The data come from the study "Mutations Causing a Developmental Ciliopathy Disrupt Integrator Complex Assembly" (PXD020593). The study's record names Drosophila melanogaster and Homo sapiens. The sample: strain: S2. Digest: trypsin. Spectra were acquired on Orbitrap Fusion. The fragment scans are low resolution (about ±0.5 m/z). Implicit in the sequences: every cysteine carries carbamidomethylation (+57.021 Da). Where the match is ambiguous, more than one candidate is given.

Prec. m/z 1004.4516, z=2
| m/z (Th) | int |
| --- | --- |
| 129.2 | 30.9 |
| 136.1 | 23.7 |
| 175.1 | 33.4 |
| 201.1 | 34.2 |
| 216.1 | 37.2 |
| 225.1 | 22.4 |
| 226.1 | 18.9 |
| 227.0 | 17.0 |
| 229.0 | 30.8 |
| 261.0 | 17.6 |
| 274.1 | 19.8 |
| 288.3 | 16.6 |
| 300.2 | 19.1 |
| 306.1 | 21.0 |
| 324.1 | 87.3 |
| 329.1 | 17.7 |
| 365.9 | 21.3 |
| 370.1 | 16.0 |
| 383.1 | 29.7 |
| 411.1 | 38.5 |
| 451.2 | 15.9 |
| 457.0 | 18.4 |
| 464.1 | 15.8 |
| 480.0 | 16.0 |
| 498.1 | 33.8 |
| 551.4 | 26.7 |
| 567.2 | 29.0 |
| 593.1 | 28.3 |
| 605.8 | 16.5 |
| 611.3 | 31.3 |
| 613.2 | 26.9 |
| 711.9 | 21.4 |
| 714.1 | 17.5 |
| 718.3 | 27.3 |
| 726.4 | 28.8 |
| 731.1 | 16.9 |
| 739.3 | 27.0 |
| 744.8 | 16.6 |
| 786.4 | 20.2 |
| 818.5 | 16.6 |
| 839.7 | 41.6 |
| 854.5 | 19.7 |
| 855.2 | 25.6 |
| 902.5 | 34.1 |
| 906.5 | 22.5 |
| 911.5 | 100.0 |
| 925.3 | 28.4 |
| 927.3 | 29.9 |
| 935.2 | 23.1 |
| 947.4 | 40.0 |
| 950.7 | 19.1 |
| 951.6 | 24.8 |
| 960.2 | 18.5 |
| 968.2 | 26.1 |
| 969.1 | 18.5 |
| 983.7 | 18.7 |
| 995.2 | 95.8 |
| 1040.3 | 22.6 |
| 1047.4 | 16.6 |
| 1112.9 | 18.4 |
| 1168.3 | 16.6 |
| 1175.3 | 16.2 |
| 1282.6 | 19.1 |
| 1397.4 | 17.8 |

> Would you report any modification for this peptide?
None.

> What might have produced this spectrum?
DAHSSLDELDMEDLYVR
Confidence in the match: high, 99%

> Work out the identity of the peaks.
y1 = 175.1, y2 = 274.1, y7 = 925.3, y8 = 1040.3, y10 = 1282.6, y15++ = 911.5, y16++ = 947.4, b3 = 324.1, b4 = 411.1, b5 = 498.1, b6 = 611.3, b7 = 726.4, b8 = 855.2, b14++ = 786.4, y15-H2O++ = 902.5, b3-H2O = 306.1, b5-H2O = 480.0, a4 = 383.1, p-H2O++ = 995.2, immonium Y = 136.1

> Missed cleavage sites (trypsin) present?
It has none.